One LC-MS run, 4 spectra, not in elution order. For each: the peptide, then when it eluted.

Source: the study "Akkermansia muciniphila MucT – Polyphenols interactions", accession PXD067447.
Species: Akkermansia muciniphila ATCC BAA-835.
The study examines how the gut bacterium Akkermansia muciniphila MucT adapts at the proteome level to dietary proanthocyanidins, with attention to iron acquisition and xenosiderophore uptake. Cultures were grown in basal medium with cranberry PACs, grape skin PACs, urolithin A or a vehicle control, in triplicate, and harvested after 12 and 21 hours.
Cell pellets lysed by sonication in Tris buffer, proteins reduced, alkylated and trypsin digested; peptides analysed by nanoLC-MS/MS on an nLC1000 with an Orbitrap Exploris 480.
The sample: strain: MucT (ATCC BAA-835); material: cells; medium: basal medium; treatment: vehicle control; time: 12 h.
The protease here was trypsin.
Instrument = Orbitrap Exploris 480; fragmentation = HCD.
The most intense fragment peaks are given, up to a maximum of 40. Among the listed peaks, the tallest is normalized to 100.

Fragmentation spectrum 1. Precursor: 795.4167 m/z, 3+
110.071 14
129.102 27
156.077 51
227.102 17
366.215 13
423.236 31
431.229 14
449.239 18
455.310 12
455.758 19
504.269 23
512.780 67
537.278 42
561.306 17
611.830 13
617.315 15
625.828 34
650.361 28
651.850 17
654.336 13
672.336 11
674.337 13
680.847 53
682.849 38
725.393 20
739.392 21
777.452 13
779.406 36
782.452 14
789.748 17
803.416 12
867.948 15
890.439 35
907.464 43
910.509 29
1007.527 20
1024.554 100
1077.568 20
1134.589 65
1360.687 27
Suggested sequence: KAVRPTEQNPEGGIQEINGPIH
Match confidence: very high, 99%
Marked peaks: 1024.554 = b9, 512.780 = b9++, 1134.589 = y11, 680.847 = y13++, 156.077 = y1, 907.464 = y8, 537.278 = y5, 682.849 = b13++, 779.406 = y7, 890.439 = y8-NH3, 625.828 = b11++, 423.236 = y4, 910.509 = b8, 650.361 = y6, 1360.687 = y13, 504.269 = b9-NH3++, 739.392 = b14++, 1077.568 = y10, 1007.527 = b9-NH3, 455.758 = b8++, 227.102 = int(PE), 561.306 = b10++, 867.948 = b16++, 617.315 = b11-NH3++, 782.452 = b7, 110.071 = imm. H, 654.336 = b12++, 366.215 = y3, 674.337 = b13-NH3++, 803.416 = b15++, 455.310 = b4, 672.336 = y13-NH3++
RT: 20.0 min

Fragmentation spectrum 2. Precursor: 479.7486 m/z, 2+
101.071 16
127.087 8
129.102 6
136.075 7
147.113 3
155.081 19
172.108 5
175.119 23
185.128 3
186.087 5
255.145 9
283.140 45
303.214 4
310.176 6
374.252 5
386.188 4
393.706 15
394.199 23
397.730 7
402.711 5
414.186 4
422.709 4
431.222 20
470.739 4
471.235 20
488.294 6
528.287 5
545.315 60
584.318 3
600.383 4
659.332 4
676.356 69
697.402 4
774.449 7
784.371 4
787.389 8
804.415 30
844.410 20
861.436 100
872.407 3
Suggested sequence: PGQMGNAKR
Match confidence: very high, 99%
Marked peaks: 861.436 = y8, 676.356 = y6, 545.315 = y5, 283.140 = b3, 804.415 = y7, 394.199 = y7-NH3++, 175.119 = y1, 431.222 = y8++, 844.410 = y8-NH3, 471.235 = prec-NH3++, 155.081 = b2, 101.071 = imm. Q, 255.145 = a3, 127.087 = a2, 787.389 = y7-NH3, 488.294 = y4, 374.252 = y3, 402.711 = y7++, 186.087 = int(GQ), 528.287 = y5-NH3, 303.214 = y2, 470.739 = prec-H2O++, 659.332 = y6-NH3, 422.709 = y8-NH3++, 784.371 = b8
RT: 8.5 min

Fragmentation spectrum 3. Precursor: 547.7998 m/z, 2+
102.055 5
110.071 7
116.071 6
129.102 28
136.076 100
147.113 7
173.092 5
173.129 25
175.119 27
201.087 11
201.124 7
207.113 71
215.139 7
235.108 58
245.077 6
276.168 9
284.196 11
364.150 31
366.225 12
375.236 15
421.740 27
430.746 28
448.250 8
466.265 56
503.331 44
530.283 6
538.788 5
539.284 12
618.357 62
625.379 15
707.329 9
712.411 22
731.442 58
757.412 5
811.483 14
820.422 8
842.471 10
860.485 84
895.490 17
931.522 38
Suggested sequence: YAELDKVTR
Match confidence: very high, 99%
Marked peaks: 136.076 = imm. Y, 860.485 = y7, 207.113 = a2, 618.357 = y5, 731.442 = y6, 235.108 = b2, 466.265 = y8++, 503.331 = y4, 931.522 = y8, 364.150 = b3, 430.746 = y7++, 421.740 = y7-H2O++, 175.119 = y1, 173.129 = int(VT-CO), 375.236 = y3, 539.284 = prec-NH3++, 366.225 = y6++, 201.087 = int(AE), 842.471 = y7-H2O, 276.168 = y2, 201.124 = int(VT), 102.055 = imm. E, 173.092 = int(AE-CO), 538.788 = prec-H2O++
RT: 16.7 min

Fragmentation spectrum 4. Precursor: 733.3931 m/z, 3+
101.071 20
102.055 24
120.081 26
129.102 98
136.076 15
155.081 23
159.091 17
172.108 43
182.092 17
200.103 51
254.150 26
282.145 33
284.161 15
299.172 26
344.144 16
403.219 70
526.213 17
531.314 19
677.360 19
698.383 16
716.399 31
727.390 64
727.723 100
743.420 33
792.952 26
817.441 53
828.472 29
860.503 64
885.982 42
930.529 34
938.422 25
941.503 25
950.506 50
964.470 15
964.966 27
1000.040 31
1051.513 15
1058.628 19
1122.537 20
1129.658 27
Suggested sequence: QAVEDAVNEIAKITGQKPSVT
Match confidence: very high, 99%
Marked peaks: 727.723 = prec-NH3+++, 403.219 = y4, 727.390 = prec-H2O+++, 817.441 = y8, 200.103 = b2, 950.506 = y18++, 172.108 = a2, 885.982 = y17++, 930.529 = y9, 743.420 = y14++, 282.145 = b3-NH3, 716.399 = y7, 1000.040 = y19++, 828.472 = y16++, 1129.658 = y11, 299.172 = b3, 792.952 = y15++, 938.422 = b9-H2O, 941.503 = y18-H2O++, 102.055 = y1-H2O, 1122.537 = b11-H2O, 101.071 = a1, 1058.628 = y10, 531.314 = y5, 182.092 = b2-H2O, 526.213 = b5-NH3, 698.383 = y7-H2O, 344.144 = int(VED), 284.161 = int(PSV), 1051.513 = b10-H2O
RT: 39.1 min